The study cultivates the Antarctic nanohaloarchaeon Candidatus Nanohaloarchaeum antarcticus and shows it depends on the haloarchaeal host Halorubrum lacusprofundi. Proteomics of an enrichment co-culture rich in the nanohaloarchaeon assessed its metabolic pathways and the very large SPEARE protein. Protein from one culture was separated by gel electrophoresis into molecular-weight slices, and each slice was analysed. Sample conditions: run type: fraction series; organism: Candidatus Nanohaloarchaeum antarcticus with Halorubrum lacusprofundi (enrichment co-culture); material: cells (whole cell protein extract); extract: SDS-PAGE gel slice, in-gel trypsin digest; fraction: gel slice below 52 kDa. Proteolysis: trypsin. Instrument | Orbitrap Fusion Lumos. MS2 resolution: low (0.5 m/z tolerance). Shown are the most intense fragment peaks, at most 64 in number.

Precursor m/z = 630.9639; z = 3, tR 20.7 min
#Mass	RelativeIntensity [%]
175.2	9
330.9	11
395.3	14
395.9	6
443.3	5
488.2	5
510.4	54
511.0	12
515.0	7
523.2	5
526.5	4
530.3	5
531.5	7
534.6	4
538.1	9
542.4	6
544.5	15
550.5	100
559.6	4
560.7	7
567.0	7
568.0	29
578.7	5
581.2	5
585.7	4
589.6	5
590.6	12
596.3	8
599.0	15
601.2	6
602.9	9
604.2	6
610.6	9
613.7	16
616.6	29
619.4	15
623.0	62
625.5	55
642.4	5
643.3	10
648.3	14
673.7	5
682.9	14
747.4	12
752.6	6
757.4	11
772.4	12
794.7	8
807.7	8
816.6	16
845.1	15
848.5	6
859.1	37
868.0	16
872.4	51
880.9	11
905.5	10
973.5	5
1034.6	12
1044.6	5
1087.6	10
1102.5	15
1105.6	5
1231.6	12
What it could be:
* LEQRDDDTEETVRER, probability 99%
Modifications: none
Matched intensity: 53%
Bond coverage: 10 of 14
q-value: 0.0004
Precursor neutral mass: 1889.870 Da
Explained peaks:
175.2 → y1
330.9 → y5^2
395.3 → y6^2
443.3 → y3-NH3
510.4 → y8^2
542.4 → y4-NH3
550.5 → y13^3
568.0 → y9^2
616.6 → b10^2 or y10-H2O^2
625.5 → y10^2
643.3 → y5-NH3
682.9 → y11^2
757.4 → b6
772.4 → y6-NH3
794.7 → b13^2
859.1 → b14^2
872.4 → b7
973.5 → b8
1102.5 → b9
1231.6 → b10